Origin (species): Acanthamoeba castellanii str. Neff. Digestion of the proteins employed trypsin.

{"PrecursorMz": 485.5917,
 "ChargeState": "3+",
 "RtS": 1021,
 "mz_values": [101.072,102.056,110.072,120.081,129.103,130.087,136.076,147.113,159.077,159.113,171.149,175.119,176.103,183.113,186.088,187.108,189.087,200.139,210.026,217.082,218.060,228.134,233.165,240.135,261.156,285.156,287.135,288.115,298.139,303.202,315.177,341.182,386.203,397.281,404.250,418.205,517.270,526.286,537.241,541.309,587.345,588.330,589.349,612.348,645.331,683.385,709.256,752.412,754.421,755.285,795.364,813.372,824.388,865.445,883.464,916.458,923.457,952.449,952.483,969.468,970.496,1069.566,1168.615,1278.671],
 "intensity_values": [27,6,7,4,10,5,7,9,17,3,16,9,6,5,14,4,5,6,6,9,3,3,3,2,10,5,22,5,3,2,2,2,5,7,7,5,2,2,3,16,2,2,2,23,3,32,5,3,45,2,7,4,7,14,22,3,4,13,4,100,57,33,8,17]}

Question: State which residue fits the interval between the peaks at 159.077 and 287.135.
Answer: Difference 128.058, in line with glutamine (Q) (residue mass 128.059).

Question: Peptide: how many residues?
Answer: A total of 15 residues.

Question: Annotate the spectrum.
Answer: 101.072: Q immonium; 102.056: E immonium; 110.072: H immonium; 129.103: y1-H2O; 130.087: y1-NH3; 147.113: y1; 159.077: b2; 159.113: internal VS-CO; 186.088: internal GQ; 187.108: internal VS; 189.087: internal SE-CO; 200.139: internal QV-CO; 217.082: internal SE; 228.134: internal QV; 285.156: internal GQV; 287.135: b3; 303.202: y3; 386.203: b4; 404.250: y4; 526.286: y11-H2O^2; 541.309: y5; 612.348: y6; 683.385: y7; 754.421: y8; 865.445: y9-H2O; 883.464: y9; 952.483: y10-H2O; 970.496: y10; 1069.566: y11; 1278.671: y13-H2O

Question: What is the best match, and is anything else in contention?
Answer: TGQVVSEAAAHTGVK, probability 0.99

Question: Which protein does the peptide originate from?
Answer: Coronin (ACA1_260020, L8GFZ9), residues 204 to 218.

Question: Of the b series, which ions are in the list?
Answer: b2, b3 and b4.

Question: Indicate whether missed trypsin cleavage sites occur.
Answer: No missed sites.